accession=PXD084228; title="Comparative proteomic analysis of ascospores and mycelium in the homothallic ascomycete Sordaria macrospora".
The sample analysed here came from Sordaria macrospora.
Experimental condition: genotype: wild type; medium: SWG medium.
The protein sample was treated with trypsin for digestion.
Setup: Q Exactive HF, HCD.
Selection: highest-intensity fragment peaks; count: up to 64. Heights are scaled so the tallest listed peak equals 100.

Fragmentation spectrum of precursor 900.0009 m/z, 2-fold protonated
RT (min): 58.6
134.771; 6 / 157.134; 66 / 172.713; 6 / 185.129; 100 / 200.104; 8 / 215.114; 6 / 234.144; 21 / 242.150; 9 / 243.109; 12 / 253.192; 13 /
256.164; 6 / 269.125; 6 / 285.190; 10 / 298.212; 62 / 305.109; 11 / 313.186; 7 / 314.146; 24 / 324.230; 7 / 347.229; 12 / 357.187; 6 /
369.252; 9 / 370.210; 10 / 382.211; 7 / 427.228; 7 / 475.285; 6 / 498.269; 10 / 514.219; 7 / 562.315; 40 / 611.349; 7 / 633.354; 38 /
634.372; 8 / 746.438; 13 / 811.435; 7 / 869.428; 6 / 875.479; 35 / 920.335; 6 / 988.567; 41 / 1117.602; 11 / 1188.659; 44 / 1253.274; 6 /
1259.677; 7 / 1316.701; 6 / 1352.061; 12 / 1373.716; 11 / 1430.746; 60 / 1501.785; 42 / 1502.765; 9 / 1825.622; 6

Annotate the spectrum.
234.144: y2 +SK
347.229: y3 +L
475.285: y4 +Q
562.315: y5 +S
633.354: y6 +A
746.438: y7 +I
875.479: y8 +E
988.567: y9 +I
1117.602: y10 +E
1188.659: y11 +A
1259.677: y12 +A
1316.701: y13 +G
1373.716: y14 +G
1430.746: y15 +G
1501.785: y16 +A
185.129: b2 +AL
298.212: b3 +I
369.252: b4 +A
611.349: b8
811.435: b10 +AE
157.134: a2
200.104: internal GAA
242.150: internal QL
243.109: internal AGGG

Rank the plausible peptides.
ALIAGGGAAEIEIASQLSK
Confidence: 99%

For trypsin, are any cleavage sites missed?
None.

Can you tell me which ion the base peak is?
m/z 185.129, ion b2, the first 2 residues (AL), charge 1+.

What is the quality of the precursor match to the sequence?
Taking 899.9991 as the calculated m/z, the error equals +2.0 ppm.

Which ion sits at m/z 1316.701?
m/z 1316.701 represents y13, namely the last 13 residues (GAAEIEIASQLSK), charge 1+.